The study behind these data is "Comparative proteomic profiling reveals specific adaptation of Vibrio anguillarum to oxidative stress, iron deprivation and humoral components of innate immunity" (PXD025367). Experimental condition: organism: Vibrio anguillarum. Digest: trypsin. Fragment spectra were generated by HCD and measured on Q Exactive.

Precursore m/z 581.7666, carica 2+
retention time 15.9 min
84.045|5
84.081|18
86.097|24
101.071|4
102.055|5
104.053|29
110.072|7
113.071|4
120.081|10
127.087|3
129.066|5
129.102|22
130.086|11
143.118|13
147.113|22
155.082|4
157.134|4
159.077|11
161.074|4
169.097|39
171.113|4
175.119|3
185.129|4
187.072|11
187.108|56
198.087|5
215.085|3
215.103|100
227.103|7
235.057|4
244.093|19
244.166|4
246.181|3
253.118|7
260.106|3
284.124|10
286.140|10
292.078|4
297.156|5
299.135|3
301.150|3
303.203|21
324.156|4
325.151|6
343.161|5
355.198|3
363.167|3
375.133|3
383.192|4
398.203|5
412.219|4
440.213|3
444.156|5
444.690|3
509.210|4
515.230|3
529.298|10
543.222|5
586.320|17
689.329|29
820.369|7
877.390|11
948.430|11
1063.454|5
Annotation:
215.10: b_2
187.11: a_2
689.33: y_7
104.05: imm. M
147.11: y_1
129.10: y_1-H2O
303.20: y_3
244.09: int. DAG
84.08: imm. K-NH3
586.32: y_6
948.43: y_10
187.07: int. DA
877.39: y_9
130.09: y_1-NH3
159.08: int. DA-CO
284.12: int. GPE
529.30: y_5
286.14: b_3
820.37: y_8
227.10: int. PE
325.15: b_4-H2O
1063.45: y_11
102.06: imm. E
84.05: imm. E-H2O
129.07: int. AG
343.16: b_4
101.07: int. AG-CO
292.08: int. GMC
235.06: int. MC
155.08: int. GP
383.19: int. PEGV
246.18: y_2
260.11: int. AGM
375.13: int. DAGM
127.09: int. GP-CO
Interpretation: VDAGMCGPEGVK 99%
Modifications: none; Chemical formula: C47H79N13O17S2; Calculated monoisotopic mass: 1161.5158 Da; Precursor error: +2.4 ppm; Bonds covered: 10 of 11; Order taken from the database: P8-E9